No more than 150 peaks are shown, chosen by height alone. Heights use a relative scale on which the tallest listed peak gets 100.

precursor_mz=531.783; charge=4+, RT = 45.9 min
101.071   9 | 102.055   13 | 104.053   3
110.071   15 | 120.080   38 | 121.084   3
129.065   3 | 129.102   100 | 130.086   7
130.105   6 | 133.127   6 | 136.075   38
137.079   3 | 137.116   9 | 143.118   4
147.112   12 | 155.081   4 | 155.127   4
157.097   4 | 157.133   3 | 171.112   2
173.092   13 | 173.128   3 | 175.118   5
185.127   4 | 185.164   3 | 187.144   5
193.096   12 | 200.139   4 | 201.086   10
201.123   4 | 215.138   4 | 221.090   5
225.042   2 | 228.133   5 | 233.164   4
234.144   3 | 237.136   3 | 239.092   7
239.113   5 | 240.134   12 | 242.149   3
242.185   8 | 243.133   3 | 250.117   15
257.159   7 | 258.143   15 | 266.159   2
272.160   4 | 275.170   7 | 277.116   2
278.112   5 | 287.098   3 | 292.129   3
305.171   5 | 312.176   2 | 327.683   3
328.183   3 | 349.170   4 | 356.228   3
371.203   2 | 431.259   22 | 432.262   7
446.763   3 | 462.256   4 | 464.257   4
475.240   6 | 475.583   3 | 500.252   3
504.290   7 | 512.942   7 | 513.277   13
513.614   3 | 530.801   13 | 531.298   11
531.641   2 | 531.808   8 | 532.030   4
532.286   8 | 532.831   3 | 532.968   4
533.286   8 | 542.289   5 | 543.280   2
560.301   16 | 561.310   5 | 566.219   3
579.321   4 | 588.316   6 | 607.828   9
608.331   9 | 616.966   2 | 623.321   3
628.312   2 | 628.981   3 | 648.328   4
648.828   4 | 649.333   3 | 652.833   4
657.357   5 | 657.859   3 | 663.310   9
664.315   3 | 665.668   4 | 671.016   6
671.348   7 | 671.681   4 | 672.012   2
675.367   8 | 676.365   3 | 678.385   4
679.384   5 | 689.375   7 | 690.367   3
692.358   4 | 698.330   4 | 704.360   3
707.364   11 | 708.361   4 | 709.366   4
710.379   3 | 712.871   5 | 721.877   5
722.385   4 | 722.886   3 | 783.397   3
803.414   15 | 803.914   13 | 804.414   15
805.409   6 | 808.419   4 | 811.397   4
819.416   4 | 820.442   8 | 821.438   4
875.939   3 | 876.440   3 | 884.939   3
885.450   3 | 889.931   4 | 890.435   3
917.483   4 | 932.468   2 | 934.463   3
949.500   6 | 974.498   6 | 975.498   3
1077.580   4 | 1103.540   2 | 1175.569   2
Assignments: 147.11: y1 +K, 275.17: y2 +Q, 431.26: y4 +GV, 560.30: y5 +E, 707.36: y6 +F, 820.44: y7 +L, 949.50: y8 +E, 1077.58: y9 +K, 607.83: y10²⁺ +H, 657.36: y11²⁺ +V, 721.88: y12²⁺ +E, 803.41: y13²⁺ +Y, 884.94: y14²⁺ +Y, 628.31: y15³⁺ +N, 671.02: y16³⁺ +K, 242.19: b2 +LK, 356.23: b3 +N, 811.40: b6 +YYE, 588.32: b9²⁺ +VHK, 652.83: b10²⁺ +E, 875.94: b14²⁺, 129.10: y1-H2O, 130.09: y1-NH3, 257.16: y2-H2O, 258.14: y2-NH3, 542.29: y5-H2O, 543.28: y5-NH3, 932.47: y8-NH3, 712.87: y12-H2O²⁺, 876.44: y14-NH3²⁺, 783.40: a6, 101.07: imm(Q), 102.06: imm(E), 110.07: imm(H), 120.08: imm(F), 136.08: imm(Y), 121.08: imm(F) iso1, 130.11: y1-H2O iso1, 137.08: imm(Y) iso1, 432.26: y4 iso1, 608.33: y10²⁺ iso1, 657.86: y11²⁺ iso1, 671.35: y16³⁺ iso1, 671.68: y16³⁺ iso2, 672.01: y16³⁺ iso3, 722.39: y12²⁺ iso1, 722.89: y12²⁺ iso2, 803.91: y13²⁺ iso1, 804.41: y13²⁺ iso2
What it could be:
  LKNYYEVHKELFEGVQK - near certain
Mods: none; Intensity explained: 51%; Backbone bonds with an ion: 16 of 16; Source protein: Protein regulator of cytokinesis 1 (PRC1, O43663); Location: 341-357; Measured neutral mass: 2123.103 Da; Stretches of unproven order: none

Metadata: The sample derives from Homo sapiens. Sample conditions: extract: whole proteome; method: triplex SILAC (light/medium/heavy), basic reversed-phase fractionation, Q Exactive; silac mix: light lenalidomide 1 uM, medium lenalidomide 10 uM, heavy DMSO; fraction: 17. Proteolysis: trypsin. Ions fragmented via HCD.